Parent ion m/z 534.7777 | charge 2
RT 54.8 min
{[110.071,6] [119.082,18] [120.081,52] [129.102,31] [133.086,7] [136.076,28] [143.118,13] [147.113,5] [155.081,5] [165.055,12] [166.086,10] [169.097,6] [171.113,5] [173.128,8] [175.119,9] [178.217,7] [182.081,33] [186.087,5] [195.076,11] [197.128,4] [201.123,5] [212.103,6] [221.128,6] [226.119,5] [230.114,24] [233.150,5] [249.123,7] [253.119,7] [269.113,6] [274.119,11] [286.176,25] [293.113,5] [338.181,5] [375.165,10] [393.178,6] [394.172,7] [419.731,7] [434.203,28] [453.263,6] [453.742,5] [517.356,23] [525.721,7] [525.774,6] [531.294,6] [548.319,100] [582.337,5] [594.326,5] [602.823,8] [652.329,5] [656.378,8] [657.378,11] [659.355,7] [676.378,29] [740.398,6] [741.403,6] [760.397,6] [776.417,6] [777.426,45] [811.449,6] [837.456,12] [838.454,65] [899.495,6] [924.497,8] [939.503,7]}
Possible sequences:
- GSFTQPLYR (confident)
PTMs: none
Molecular formula: C49H73N13O14
Monoisotopic mass: 1067.5400 Da
Precursor mass error: +0.8 ppm
Taxon: Homo sapiens
Neutral mass: 1067.541 Da
Marked peaks:
imm(F)	120.081
imm(Y)	136.076
y1	175.119
b3-H2O	274.119
y2	338.181
b4-H2O	375.165
b4	393.178
y7-H2O²⁺	453.742
precursor-H2O²⁺	525.774
y4-NH3	531.294
y4	548.319
y5-NH3	659.355
y5	676.378
y6-NH3	760.397
y6	777.426
y7	924.497

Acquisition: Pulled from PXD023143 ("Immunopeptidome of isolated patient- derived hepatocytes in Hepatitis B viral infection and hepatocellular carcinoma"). Sample: Homo sapiens. Recorded for this sample: extract: HLA-I bound peptides (immunoprecipitation). Enzyme: none (no digestion step). Precursors were fragmented using HCD; instrument: Orbitrap Fusion Lumos.